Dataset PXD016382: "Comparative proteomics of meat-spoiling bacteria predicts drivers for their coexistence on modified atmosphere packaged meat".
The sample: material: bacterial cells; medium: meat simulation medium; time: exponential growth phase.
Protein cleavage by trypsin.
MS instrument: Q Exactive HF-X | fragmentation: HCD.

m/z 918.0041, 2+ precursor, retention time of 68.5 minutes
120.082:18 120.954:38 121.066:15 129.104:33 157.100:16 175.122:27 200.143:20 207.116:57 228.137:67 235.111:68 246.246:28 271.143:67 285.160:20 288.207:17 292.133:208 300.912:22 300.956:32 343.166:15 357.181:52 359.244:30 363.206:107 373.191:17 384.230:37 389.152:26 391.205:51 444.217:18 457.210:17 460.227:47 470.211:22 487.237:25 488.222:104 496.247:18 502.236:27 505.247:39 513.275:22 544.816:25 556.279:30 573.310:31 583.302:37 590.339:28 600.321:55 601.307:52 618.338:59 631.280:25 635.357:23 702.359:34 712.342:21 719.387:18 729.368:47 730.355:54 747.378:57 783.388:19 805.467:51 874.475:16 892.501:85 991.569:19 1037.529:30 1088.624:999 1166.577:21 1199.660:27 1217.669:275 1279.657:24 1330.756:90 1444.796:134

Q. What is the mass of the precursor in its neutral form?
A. 1833.994 Da, from (m/z − 1.00728) × 2.

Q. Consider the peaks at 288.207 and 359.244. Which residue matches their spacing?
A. Peak-to-peak difference 71.037; matches alanine (A), residue mass 71.037.

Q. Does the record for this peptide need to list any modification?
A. No modifications to list.

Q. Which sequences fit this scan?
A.
1) SFGVNLEPVSGLFEALR, 0.99

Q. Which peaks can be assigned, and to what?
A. y10 = 1088.624; y11 = 1217.669; b3 = 292.133; y13 = 1444.796; a4 = 363.206; b5-NH3 = 488.222; y12 = 1330.756; y8 = 892.501; b2 = 235.111; internal-NL = 228.137; internal-GVN = 271.143; b6 = 618.338; a2 = 207.116; b7 = 747.378; b6-H2O = 600.321; b7-NH3 = 730.355; b6-NH3 = 601.307; internal-NLE = 357.181; b4 = 391.205; y7 = 805.467; b7-H2O = 729.368; b5 = 505.247; internal-GVNL = 384.230; internal-GV-CO = 129.104; y3 = 359.244; a6 = 590.339; y11-H2O = 1199.660; y1 = 175.122; b5-H2O = 487.237; y10++ = 544.816; y5 = 635.357; internal-NL-CO = 200.143; y9 = 991.569; immonium F = 120.082; a7 = 719.387; y2 = 288.207; b4-H2O = 373.191; internal-GV = 157.100

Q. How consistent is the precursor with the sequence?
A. Computed m/z 917.9885, giving +17.0 ppm error.

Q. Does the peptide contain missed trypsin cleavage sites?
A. None were missed.

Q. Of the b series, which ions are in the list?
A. b2, b3, b4, b5, b6 and b7.